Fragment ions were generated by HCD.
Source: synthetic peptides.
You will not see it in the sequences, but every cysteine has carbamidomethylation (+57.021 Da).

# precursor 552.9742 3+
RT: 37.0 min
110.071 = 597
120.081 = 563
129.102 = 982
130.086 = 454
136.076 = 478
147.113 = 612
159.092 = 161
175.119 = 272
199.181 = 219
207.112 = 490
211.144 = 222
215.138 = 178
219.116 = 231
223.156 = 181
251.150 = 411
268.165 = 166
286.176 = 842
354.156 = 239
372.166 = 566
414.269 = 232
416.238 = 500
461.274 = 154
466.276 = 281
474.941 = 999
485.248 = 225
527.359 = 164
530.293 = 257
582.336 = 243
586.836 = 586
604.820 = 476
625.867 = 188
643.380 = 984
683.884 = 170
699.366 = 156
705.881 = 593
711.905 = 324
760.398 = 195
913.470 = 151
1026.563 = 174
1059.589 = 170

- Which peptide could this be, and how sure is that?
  {"SFHLIVEVRDSGGLK": 0.99}

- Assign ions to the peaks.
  {"imm H": 110.07, "imm F": 120.08, "y1-H2O": 129.10, "y1-NH3": 130.09, "y1": 147.11, "a2": 207.11, "int HL-CO": 223.16, "int HL": 251.15, "b3-H2O": 354.16, "b3": 372.17, "y8++": 416.24, "y5": 461.27, "y13+++": 474.94, "b4": 485.25, "y10++": 530.29, "y11++": 586.84, "y12++": 643.38, "b13++": 699.37, "y13++": 711.91, "y10": 1059.59}